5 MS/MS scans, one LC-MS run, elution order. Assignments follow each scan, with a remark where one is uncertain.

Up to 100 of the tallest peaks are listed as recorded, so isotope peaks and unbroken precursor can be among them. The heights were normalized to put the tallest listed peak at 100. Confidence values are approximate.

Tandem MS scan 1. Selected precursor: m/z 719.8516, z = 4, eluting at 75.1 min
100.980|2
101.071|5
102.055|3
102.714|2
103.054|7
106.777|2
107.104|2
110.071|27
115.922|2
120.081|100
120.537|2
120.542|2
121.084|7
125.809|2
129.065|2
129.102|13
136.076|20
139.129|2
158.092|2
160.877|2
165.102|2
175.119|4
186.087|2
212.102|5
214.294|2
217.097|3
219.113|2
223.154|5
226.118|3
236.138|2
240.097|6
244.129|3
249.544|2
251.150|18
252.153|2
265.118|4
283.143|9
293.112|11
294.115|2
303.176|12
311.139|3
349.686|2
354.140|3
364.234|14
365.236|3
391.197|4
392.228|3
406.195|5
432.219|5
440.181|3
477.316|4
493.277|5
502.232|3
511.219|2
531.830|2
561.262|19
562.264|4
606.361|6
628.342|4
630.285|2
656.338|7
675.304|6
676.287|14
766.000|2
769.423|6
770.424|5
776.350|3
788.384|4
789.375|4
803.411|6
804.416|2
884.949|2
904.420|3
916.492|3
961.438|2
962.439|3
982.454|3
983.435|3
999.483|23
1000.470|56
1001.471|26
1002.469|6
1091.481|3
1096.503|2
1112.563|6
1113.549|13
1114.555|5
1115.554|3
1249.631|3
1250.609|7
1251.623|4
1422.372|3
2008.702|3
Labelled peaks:
* 175.119 = y_1 +R
* 303.176 = y_2 +Q
* 432.219 = y_3 +E
* 561.262 = y_4 +E
* 676.287 = y_5 +N[Deamidated]
* 789.375 = y_6 +L
* 1000.470 = y_8 +PN
* 1113.549 = y_9 +L
* 1250.609 = y_10 +H
* 803.411 = y_13++ +EIL
* 884.949 = y_14++ +Y
* 391.197 = b_3 +FN[Deamidated]K
* 776.350 = b_6 +EQQ
* 961.438 = b_8 +NA
* 158.092 = y_1-NH3
* 982.454 = y_8-H2O
* 983.435 = y_8-NH3
* 502.232 = b_4-H2O
* 630.285 = b_5-H2O
* 1091.481 = b_9-NH3
* 186.087 = internal NA
* 212.102 = internal PN
* 219.113 = internal AF
* 223.154 = internal LH-CO
* 244.129 = internal N[Deamidated]K
* 251.150 = internal LH
* 265.118 = internal YE-CO
* 283.143 = internal FY-CO
* 293.112 = internal YE
* 311.139 = internal FY
* 364.234 = internal ILH
* 406.195 = internal YEI
* 440.181 = internal FYE
* 477.316 = internal ILHL
* 493.277 = internal EILH
* 511.219 = internal AFYE
* 101.071 = imm. Q
* 102.055 = imm. E
* 110.071 = imm. H
* 120.081 = imm. F
* 136.076 = imm. Y
* 121.084 = imm. F iso1
* 252.153 = internal LH iso1
* 294.115 = internal YE iso1
* 365.236 = internal ILH iso1
* 562.264 = y_4 iso1
* 962.439 = b_8 iso1
* 1001.471 = y_8 iso1
* 1002.469 = y_8 iso2
* 1114.555 = y_9 iso1
* 1115.554 = y_9 iso2
* 1251.623 = y_10 iso1
Match: FN[Deamidated]KEQQNAFYEILHLPNLN[Deamidated]EEQR
Chance of being right: 0.55
Runners-up: FN[Deamidated]KEQQNAFYEILHLPN[Deamidated]LNEEQR (0.35)

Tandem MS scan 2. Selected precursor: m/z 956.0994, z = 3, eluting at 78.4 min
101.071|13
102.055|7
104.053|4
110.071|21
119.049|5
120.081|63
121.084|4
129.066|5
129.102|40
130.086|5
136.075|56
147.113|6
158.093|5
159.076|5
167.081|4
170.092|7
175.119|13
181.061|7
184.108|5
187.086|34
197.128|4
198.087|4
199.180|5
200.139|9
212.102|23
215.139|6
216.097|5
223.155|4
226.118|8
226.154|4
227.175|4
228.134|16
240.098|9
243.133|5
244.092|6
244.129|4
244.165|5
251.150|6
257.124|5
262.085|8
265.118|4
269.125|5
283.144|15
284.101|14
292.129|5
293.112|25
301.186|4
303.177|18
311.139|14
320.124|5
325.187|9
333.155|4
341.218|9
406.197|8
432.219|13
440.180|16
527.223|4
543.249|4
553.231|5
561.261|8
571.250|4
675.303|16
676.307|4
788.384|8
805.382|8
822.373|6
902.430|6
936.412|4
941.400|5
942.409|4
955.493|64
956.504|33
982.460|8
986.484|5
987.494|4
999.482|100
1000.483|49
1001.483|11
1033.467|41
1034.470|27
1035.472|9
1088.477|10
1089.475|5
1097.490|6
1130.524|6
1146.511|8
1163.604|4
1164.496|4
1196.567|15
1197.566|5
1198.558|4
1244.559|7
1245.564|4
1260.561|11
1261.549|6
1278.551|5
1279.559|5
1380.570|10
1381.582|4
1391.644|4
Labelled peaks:
* 175.119 = y_1 +R
* 303.177 = y_2 +Q
* 432.219 = y_3 +E
* 561.261 = y_4 +E
* 675.303 = y_5 +N
* 788.384 = y_6 +L
* 902.430 = y_7 +N
* 999.482 = y_8 +P
* 1146.511 = y_9 +M[Oxidation]
* 1260.561 = y_10 +N
* 527.223 = b_4
* 941.400 = b_8
* 1088.477 = b_9 +F
* 1380.570 = b_11 +YE
* 158.093 = y_1-NH3
* 543.249 = y_4-H2O
* 982.460 = y_8-NH3
* 1196.567 = y_10-CH4SO
* 159.076 = internal SA
* 184.108 = internal PN-CO
* 198.087 = internal QS-H2O
* 199.180 = internal IL-CO
* 200.139 = internal LN-CO
* 212.102 = internal PN
* 215.139 = internal EI-CO
* 216.097 = internal QS
* 227.175 = internal IL
* 228.134 = internal LN
* 243.133 = internal EI
* 244.092 = internal NE
* 257.124 = internal QQ
* 262.085 = internal NM[Oxidation]
* 265.118 = internal YE-CO
* 283.144 = internal FY-CO
* 293.112 = internal YE
* 311.139 = internal FY
* 325.187 = internal PNL
* 341.218 = internal ILN
* 406.197 = internal YEI
* 440.180 = internal FYE
* 101.071 = imm. Q
* 102.055 = imm. E
* 104.053 = imm. M
* 120.081 = imm. F
* 136.075 = imm. Y
* 121.084 = imm. F iso1
* 676.307 = y_5 iso1
* 942.409 = b_8 iso1
* 1000.483 = y_8 iso1
* 1001.483 = y_8 iso2
* 1089.475 = b_9 iso1
* 1197.566 = y_10-CH4SO iso1
* 1381.582 = b_11 iso1
Match: FNKDQQSAFYEILNM[Oxidation]PNLNEEQR + a sodium ion in place of a proton (+21.982 Da) (site open)
Chance of being right: 0.90

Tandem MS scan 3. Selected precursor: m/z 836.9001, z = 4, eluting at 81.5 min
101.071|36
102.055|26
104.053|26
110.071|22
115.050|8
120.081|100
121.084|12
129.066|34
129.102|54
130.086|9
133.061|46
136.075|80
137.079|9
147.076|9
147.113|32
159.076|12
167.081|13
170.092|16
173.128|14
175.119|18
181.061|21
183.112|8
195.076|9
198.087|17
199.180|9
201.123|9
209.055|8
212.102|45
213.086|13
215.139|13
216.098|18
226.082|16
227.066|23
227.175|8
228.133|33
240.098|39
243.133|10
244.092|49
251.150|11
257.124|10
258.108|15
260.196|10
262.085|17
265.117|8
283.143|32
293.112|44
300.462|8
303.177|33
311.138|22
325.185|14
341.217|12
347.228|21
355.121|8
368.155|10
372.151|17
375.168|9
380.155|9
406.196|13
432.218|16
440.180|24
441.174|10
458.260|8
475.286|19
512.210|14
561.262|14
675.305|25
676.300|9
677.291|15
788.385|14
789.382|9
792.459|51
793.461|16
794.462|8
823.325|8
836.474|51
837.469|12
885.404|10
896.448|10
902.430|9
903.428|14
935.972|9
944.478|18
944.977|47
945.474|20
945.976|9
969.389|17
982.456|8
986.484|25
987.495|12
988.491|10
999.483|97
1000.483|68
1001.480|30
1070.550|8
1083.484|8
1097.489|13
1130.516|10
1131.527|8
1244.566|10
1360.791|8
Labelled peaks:
* 147.113 = y_1 +K
* 260.196 = y_2 +L
* 347.228 = y_3 +S
* 475.286 = y_4 +Q
* 792.459 = y_7 +GFI
* 896.448 = y_15++
* 944.977 = y_16++ +P
* 244.092 = b_2 +DQ
* 372.151 = b_3 +Q
* 677.291 = b_6 +SAF
* 969.389 = b_8 +YE
* 129.102 = y_1-H2O
* 130.086 = y_1-NH3
* 458.260 = y_4-NH3
* 935.972 = y_16-H2O++
* 226.082 = b_2-H2O
* 227.066 = b_2-NH3
* 355.121 = b_3-NH3
* 441.174 = b_4-H2O
* 512.210 = b_5-H2O
* 823.325 = b_7-NH3
* 216.098 = a_2
* 341.217 = internal ILN
* 375.168 = internal LNM[Oxidation]
* 406.196 = internal YEI
* 440.180 = internal FYE
* 101.071 = imm. Q
* 102.055 = imm. E
* 104.053 = imm. M
* 120.081 = imm. F
* 136.075 = imm. Y
* 121.084 = imm. F iso1
* 137.079 = imm. Y iso1
* 793.461 = y_7 iso1
* 794.462 = y_7 iso2
* 945.474 = y_16++ iso1
* 945.976 = y_16++ iso2
Match: DQQSAFYEILNM[Oxidation]PN[Deamidated]LNEEQRN[Deamidated]GFIQSLK
Chance of being right: 0.35
Runners-up: DQQSAFYEILNM[Oxidation]PNLN[Deamidated]EEQRN[Deamidated]GFIQSLK (0.30); DQQSAFYEILNM[Oxidation]PNLNEEQ[Deamidated]RN[Deamidated]GFIQSLK (0.10)

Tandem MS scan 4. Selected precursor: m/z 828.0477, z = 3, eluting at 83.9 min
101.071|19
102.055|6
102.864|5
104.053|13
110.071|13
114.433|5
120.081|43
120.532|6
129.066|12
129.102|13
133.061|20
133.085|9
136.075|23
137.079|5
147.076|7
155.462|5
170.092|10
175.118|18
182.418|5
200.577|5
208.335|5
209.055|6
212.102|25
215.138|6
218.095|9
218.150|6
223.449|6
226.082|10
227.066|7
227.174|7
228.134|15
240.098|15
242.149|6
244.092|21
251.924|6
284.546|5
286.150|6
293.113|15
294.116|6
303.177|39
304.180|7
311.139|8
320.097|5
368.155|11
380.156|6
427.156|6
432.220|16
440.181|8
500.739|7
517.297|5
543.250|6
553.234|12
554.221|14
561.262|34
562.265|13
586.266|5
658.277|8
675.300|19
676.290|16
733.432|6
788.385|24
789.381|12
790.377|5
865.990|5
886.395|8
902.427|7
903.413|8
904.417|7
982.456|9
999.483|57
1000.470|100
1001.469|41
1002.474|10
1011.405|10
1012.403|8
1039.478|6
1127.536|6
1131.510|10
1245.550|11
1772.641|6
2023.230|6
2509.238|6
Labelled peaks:
* 175.118 = y_1 +R
* 303.177 = y_2 +Q
* 432.220 = y_3 +E
* 561.262 = y_4 +E
* 675.300 = y_5 +N
* 788.385 = y_6 +L
* 903.413 = y_7 +N[Deamidated]
* 1000.470 = y_8 +P
* 500.739 = y_8++
* 1131.510 = y_9 +M
* 1245.550 = y_10 +N
* 286.150 = y_2-NH3
* 543.250 = y_4-H2O
* 658.277 = y_5-NH3
* 886.395 = y_7-NH3
* 982.456 = y_8-H2O
* 1039.478 = y_17-H2O++
* 240.098 = b_2-H2O
* 368.155 = b_3-H2O
* 553.234 = b_5-H2O
* 554.221 = b_5-NH3
* 102.055 = a_1
* 226.082 = internal NE-H2O
* 227.174 = internal IL
* 228.134 = internal LN
* 244.092 = internal NE
* 293.113 = internal YE
* 311.139 = internal FY
* 440.181 = internal FYE
* 101.071 = imm. Q
* 104.053 = imm. M
* 120.081 = imm. F
* 136.075 = imm. Y
* 137.079 = imm. Y iso1
* 294.116 = internal YE iso1
* 304.180 = y_2 iso1
* 562.265 = y_4 iso1
* 789.381 = y_6 iso1
* 790.377 = y_6 iso2
* 904.417 = y_7 iso1
* 1001.469 = y_8 iso1
* 1002.474 = y_8 iso2
Match: EQQNAFYEILNMPN[Deamidated]LNEEQR isolated at M+1
Chance of being right: 0.75
Runners-up: EQQN[Deamidated]AFYEILNMPN[Deamidated]LNEEQR (0.10)

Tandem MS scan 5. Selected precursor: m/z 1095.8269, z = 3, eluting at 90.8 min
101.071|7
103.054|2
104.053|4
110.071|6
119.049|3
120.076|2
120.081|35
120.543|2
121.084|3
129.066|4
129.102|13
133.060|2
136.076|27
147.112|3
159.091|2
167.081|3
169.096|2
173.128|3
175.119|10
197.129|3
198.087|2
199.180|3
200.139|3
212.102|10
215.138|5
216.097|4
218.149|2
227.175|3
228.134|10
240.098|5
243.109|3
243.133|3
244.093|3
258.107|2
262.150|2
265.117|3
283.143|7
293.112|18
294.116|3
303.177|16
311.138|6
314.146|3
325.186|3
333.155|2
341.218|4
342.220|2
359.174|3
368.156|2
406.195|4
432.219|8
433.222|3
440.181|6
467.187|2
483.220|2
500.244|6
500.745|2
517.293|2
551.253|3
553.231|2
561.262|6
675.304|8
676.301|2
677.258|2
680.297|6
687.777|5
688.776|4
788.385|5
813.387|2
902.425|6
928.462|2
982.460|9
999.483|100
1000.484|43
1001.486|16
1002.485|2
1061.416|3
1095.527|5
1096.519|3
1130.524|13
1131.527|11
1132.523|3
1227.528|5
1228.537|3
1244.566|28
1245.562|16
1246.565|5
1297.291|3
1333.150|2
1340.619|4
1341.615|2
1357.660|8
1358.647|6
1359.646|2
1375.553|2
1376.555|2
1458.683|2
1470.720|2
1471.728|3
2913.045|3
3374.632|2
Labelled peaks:
* 175.119 = y_1 +R
* 303.177 = y_2 +Q
* 432.219 = y_3 +E
* 561.262 = y_4 +E
* 675.304 = y_5 +N
* 788.385 = y_6 +L
* 902.425 = y_7 +N
* 999.483 = y_8 +P
* 500.244 = y_8++
* 1130.524 = y_9 +M
* 1244.566 = y_10 +N
* 1357.660 = y_11 +L
* 1470.720 = y_12 +I
* 982.460 = y_8-NH3
* 1227.528 = y_10-NH3
* 1340.619 = y_11-NH3
* 199.180 = internal IL-CO
* 200.139 = internal LN-CO
* 212.102 = internal PN
* 215.138 = internal EI-CO
* 216.097 = internal QN[Deamidated]-CO
* 227.175 = internal IL
* 228.134 = internal LN
* 240.098 = internal EQ-H2O
* 243.133 = internal EI
* 244.093 = internal QN[Deamidated]
* 258.107 = internal EQ
* 265.117 = internal YE-CO
* 283.143 = internal FY-CO
* 293.112 = internal YE
* 311.138 = internal FY
* 325.186 = internal PNL
* 341.218 = internal ILN
* 359.174 = internal LNM
* 406.195 = internal YEI
* 440.181 = internal FYE
* 101.071 = imm. Q
* 104.053 = imm. M
* 120.081 = imm. F
* 136.076 = imm. Y
* 121.084 = imm. F iso1
* 294.116 = internal YE iso1
* 433.222 = y_3 iso1
* 500.745 = y_8++ iso1
* 676.301 = y_5 iso1
* 1000.484 = y_8 iso1
* 1001.486 = y_8 iso2
* 1002.485 = y_8 iso3
* 1131.527 = y_9 iso1
* 1132.523 = y_9 iso2
* 1228.537 = y_10-NH3 iso1
* 1245.562 = y_10 iso1
* 1246.565 = y_10 iso2
* 1341.615 = y_11-NH3 iso1
* 1471.728 = y_12 iso1
Match: ADNNFN[Deamidated]KEQQN[Deamidated]AFYEILNMPNLNEEQR
Chance of being right: 0.20
Runners-up: ADNN[Deamidated]FNKEQQN[Deamidated]AFYEILNMPNLNEEQR (0.15); ADN[Deamidated]NFNKEQQN[Deamidated]AFYEILNMPNLNEEQR (0.15); ADNNFN[Deamidated]KEQQ[Deamidated]NAFYEILNMPNLNEEQR (0.05)

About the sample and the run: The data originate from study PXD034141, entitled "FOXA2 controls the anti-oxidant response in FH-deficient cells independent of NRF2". Sampled organism(s): Mus musculus. Cells dual crosslinked (DSG, formaldehyde), anti-FOXA2 or IgG immunoprecipitation, on-bead trypsin digestion, C18 cleanup; Dionex UltiMate 3000 UHPLC with Q Exactive HF, DDA top 10, HCD 28%, MS1 400-1600 m/z. Conditions of this sample: strain: Fh1fl/fl cell line; material: cells; genotype: wild type (Fh1 floxed); time: 48 hours culture; extract: RIME immunoprecipitation, on-bead tryptic digest. The digesting enzyme was trypsin. MS/MS on Q Exactive HF, fragmentation by HCD.